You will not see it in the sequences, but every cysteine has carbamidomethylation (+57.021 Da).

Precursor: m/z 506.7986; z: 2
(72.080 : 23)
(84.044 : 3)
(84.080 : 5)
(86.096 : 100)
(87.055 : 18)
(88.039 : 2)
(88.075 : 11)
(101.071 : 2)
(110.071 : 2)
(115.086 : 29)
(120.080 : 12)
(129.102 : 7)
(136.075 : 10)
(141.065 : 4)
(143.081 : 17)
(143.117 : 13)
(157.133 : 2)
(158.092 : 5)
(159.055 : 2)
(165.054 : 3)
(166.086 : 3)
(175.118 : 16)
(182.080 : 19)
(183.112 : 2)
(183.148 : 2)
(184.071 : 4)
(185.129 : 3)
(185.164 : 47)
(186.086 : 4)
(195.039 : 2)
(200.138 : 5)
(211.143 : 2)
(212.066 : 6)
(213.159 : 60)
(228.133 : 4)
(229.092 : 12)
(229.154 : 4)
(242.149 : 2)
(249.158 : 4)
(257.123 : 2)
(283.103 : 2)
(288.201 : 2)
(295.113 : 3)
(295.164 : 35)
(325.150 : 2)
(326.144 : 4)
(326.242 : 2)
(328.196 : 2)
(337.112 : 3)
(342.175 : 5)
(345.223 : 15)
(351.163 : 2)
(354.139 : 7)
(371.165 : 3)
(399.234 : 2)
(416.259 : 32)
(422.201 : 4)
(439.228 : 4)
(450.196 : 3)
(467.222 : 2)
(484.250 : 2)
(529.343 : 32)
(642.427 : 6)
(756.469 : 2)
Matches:
* AANNLLAGLR: 0.99
Chemical formula: C43H77N15O13 | Explained intensity: 51% | Bond coverage: 8 of 9 | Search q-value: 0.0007 | Cleavage: one end was not made by the enzyme | Residues whose order the peaks leave open: none
Fragment assignments:
  86.096 immonium L/I
  529.343 y5
  416.259 y4
  115.086 a2
  87.055 immonium N
  143.081 b2
  175.118 y1
  345.223 y3
  229.092 int(NN)
  354.139 b4-NH3
  642.427 y6
  200.138 int(NL-CO)
  158.092 y1-NH3
  342.175 int(NNL)
  186.086 int(AN)
  228.133 int(NL)
  371.165 b4
  185.129 int(LA)
  257.123 b3
  756.469 y7
  328.196 y3-NH3
  484.250 b5
  288.201 y2
  242.149 int(LAG)
  157.133 int(LA-CO)
  399.234 y4-NH3
  467.222 b5-NH3

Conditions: The proteins had been digested by trypsin. The method of fragmentation was HCD.